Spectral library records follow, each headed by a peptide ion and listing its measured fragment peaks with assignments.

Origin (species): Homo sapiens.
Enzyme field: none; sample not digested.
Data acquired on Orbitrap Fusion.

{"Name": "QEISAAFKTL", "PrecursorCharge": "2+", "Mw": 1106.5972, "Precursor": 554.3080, "msms": [
  {"mz": 101.070, "intensity": 235, "ion": "a1"},
  {"mz": 102.055, "intensity": 170, "ion": "immonium E"},
  {"mz": 120.081, "intensity": 418, "ion": "immonium F"},
  {"mz": 129.102, "intensity": 999},
  {"mz": 132.102, "intensity": 159, "ion": "y1"},
  {"mz": 136.076, "intensity": 209},
  {"mz": 165.055, "intensity": 111},
  {"mz": 173.092, "intensity": 203},
  {"mz": 173.440, "intensity": 657},
  {"mz": 182.081, "intensity": 136},
  {"mz": 187.144, "intensity": 80},
  {"mz": 189.087, "intensity": 94},
  {"mz": 201.087, "intensity": 80},
  {"mz": 212.103, "intensity": 111},
  {"mz": 213.087, "intensity": 85},
  {"mz": 215.140, "intensity": 112, "ion": "y2-H2O"},
  {"mz": 217.082, "intensity": 116},
  {"mz": 230.114, "intensity": 337, "ion": "a2"},
  {"mz": 240.098, "intensity": 289, "ion": "b2-H2O"},
  {"mz": 240.135, "intensity": 83},
  {"mz": 258.109, "intensity": 185, "ion": "b2"},
  {"mz": 276.171, "intensity": 258},
  {"mz": 329.146, "intensity": 84},
  {"mz": 354.165, "intensity": 85, "ion": "b3-NH3"},
  {"mz": 361.245, "intensity": 259, "ion": "y3"},
  {"mz": 377.182, "intensity": 79, "ion": "internal-SAAF"},
  {"mz": 420.955, "intensity": 76},
  {"mz": 448.738, "intensity": 150},
  {"mz": 511.251, "intensity": 102, "ion": "b5-H2O"},
  {"mz": 582.290, "intensity": 336, "ion": "b6-H2O"},
  {"mz": 650.388, "intensity": 78, "ion": "y6"},
  {"mz": 729.358, "intensity": 198, "ion": "b7-H2O"},
  {"mz": 737.420, "intensity": 136, "ion": "y7"},
  {"mz": 772.410, "intensity": 74},
  {"mz": 811.467, "intensity": 78},
  {"mz": 812.471, "intensity": 171},
  {"mz": 834.447, "intensity": 230},
  {"mz": 866.449, "intensity": 89},
  {"mz": 878.278, "intensity": 97},
  {"mz": 905.439, "intensity": 84}
]}
Reliability: 99%

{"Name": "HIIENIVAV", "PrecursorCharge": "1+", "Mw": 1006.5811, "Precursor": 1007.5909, "msms": [
  {"mz": 173.449, "intensity": 111},
  {"mz": 178.134, "intensity": 123},
  {"mz": 223.155, "intensity": 950, "ion": "a2"},
  {"mz": 249.523, "intensity": 81},
  {"mz": 250.772, "intensity": 92},
  {"mz": 251.150, "intensity": 657, "ion": "b2"},
  {"mz": 257.114, "intensity": 90},
  {"mz": 306.475, "intensity": 85},
  {"mz": 316.794, "intensity": 183},
  {"mz": 316.821, "intensity": 205},
  {"mz": 316.847, "intensity": 145},
  {"mz": 316.869, "intensity": 168},
  {"mz": 319.847, "intensity": 99},
  {"mz": 333.198, "intensity": 91},
  {"mz": 338.699, "intensity": 91},
  {"mz": 346.222, "intensity": 602},
  {"mz": 357.177, "intensity": 159, "ion": "internal-IEN"},
  {"mz": 364.234, "intensity": 383, "ion": "b3"},
  {"mz": 403.336, "intensity": 97},
  {"mz": 421.819, "intensity": 163},
  {"mz": 470.262, "intensity": 105, "ion": "internal-IIEN"},
  {"mz": 493.279, "intensity": 157, "ion": "b4"},
  {"mz": 590.296, "intensity": 218, "ion": "b5-NH3"},
  {"mz": 607.321, "intensity": 999, "ion": "b5"},
  {"mz": 692.411, "intensity": 477, "ion": "a6"},
  {"mz": 720.405, "intensity": 676, "ion": "b6"},
  {"mz": 774.445, "intensity": 132},
  {"mz": 800.396, "intensity": 139},
  {"mz": 819.474, "intensity": 171, "ion": "b7"},
  {"mz": 880.136, "intensity": 162},
  {"mz": 880.221, "intensity": 273},
  {"mz": 972.916, "intensity": 172}
]}
Reliability: 99%